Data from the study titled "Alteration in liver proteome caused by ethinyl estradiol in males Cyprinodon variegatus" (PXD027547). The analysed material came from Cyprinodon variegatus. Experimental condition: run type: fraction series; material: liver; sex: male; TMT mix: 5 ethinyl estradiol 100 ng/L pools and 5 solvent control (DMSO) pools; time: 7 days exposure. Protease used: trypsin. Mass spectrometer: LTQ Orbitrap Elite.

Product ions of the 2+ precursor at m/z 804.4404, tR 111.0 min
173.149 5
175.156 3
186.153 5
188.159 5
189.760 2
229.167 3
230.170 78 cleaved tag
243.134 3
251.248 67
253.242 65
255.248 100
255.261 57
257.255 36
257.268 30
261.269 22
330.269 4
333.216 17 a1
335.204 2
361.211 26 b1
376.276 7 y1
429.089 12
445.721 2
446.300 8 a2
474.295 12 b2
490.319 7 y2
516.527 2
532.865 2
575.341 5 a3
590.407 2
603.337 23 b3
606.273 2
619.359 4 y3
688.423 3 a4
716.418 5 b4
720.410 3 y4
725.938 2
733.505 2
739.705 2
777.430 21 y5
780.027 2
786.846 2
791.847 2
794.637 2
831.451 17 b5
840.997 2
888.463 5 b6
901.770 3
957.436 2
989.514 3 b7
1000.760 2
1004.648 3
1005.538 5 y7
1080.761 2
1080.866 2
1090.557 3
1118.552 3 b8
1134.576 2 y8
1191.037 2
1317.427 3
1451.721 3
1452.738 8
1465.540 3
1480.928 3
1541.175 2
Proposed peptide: [TMT6plex]-MLELDGTENK[TMT6plex]
Estimated confidence: 99%
Competing matches: none in contention
Elemental formula: C63[13C]8H120N14[15N]2O23S
Mass error: +1.3 ppm
Explained intensity: 34%
Bond coverage: 9 of 9
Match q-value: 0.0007
Protein: Beta-enolase (A0A3Q2D3J9)
Protein positions: 194-203
Measured neutral mass: 1606.866 Da
Cleavage: one end was not made by the enzyme
Residues whose order the peaks leave open: none